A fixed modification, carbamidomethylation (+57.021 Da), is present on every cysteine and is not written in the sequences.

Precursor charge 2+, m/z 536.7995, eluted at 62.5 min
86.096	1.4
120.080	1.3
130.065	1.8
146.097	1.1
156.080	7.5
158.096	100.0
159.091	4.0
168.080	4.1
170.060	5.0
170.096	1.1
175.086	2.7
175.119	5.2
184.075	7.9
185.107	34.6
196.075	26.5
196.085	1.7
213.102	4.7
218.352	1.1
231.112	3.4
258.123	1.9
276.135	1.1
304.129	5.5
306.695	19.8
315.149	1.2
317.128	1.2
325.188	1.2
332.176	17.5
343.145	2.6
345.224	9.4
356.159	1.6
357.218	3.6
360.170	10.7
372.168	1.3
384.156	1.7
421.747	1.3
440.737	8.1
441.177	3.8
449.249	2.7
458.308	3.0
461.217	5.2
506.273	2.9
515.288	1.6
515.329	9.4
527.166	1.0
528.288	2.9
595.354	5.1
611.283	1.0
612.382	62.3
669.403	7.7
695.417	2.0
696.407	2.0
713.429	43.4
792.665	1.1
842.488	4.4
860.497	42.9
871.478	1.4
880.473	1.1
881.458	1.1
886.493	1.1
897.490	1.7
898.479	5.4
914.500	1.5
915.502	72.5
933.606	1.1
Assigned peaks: 86.096 is imm(L/I); 120.080 is imm(F); 159.091 is imm(W); 175.119 is y1+; 185.107 is a1+; 213.102 is b1+; 306.695 is y6++; 325.188 is PGLG internal; 332.176 is a2+; 345.224 is y3+; 357.218 is y7++; 360.170 is b2+; 421.747 is y8-H2O++; 458.308 is y4+; 461.217 is b3+; 515.329 is y5+; 528.288 is prec-NH3++; 595.354 is y6-NH3+; 612.382 is y6+; 695.417 is y7-H2O+; 696.407 is y7-NH3+; 713.429 is y7+; 842.488 is y8-H2O+; 860.497 is y8+; 880.473 is b8-H2O+; 898.479 is b8+
Peptide call: [+26.0157]-WFTPGLGLR
Estimated probability: 35%
Observed mass: 1071.584 Da

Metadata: Organism: Prevotella intermedia ATCC 25611 = DSM 20706. The sample: strain: ATCC 25611. The protease used was trypsin. Instrument | Orbitrap Fusion Lumos.